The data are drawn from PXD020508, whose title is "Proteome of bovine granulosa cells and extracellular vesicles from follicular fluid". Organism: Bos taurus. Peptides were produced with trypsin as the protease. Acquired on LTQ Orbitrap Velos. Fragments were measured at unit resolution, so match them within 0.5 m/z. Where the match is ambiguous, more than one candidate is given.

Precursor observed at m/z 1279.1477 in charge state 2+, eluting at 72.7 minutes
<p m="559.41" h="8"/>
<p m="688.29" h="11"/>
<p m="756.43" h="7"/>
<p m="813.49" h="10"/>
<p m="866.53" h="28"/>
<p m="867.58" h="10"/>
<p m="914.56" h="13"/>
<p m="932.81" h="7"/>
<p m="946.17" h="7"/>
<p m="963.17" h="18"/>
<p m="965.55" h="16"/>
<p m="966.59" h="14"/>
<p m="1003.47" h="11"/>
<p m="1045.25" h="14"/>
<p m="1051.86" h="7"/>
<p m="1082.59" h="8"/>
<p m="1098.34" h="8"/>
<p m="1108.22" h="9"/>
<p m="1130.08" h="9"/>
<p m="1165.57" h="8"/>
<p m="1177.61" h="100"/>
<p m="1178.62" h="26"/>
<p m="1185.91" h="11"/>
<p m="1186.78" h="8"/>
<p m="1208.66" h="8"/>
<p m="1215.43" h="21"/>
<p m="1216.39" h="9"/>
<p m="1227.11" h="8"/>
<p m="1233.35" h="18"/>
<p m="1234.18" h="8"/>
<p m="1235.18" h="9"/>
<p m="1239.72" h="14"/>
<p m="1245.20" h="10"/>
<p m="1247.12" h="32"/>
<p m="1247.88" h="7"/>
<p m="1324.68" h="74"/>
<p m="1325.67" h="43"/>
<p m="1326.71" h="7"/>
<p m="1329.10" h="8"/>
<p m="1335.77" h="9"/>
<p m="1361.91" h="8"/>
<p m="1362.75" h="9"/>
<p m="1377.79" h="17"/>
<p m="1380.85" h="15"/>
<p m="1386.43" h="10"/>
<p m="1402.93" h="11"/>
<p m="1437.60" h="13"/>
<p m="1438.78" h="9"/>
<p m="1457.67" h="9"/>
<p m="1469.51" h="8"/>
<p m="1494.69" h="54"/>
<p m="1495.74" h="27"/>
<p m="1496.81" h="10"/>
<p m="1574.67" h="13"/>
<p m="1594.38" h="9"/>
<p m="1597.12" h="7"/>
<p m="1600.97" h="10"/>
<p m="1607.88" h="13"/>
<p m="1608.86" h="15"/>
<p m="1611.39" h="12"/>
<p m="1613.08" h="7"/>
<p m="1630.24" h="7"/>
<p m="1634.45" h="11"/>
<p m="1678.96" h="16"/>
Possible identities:
1. SVFAM(ox)PETAIGLFPDVGGGYFLPR (confidence 90%)
Mods: oxidation on M5; Chemical formula: C120H177N27O33S; Theoretical neutral mass: 2556.2723 Da; Mass error: +3.3 ppm; Organism: Bos taurus; Observed mass: 2556.281 Da; Order not fixed by the main ion series: S1-M5, P6-T8, P14-D15, G17-R24
Fragment assignments:
866.53 y(8)
965.55 y(9) +V
1177.61 y(11) +PD
1324.68 y(12) +F
1437.60 y(13) +L
1494.69 y(14) +G
1607.88 y(15) +I
1678.96 y(16) +A
1003.47 y(19)++ +PET
1380.85 b(13)
946.17 y(18)-H2O++
1362.75 b(13)-H2O
1574.67 b(15)-H2O
867.58 y(8) isotope
1178.62 y(11) isotope
1325.67 y(12) isotope
1438.78 y(13) isotope
1495.74 y(14) isotope
1608.86 y(15) isotope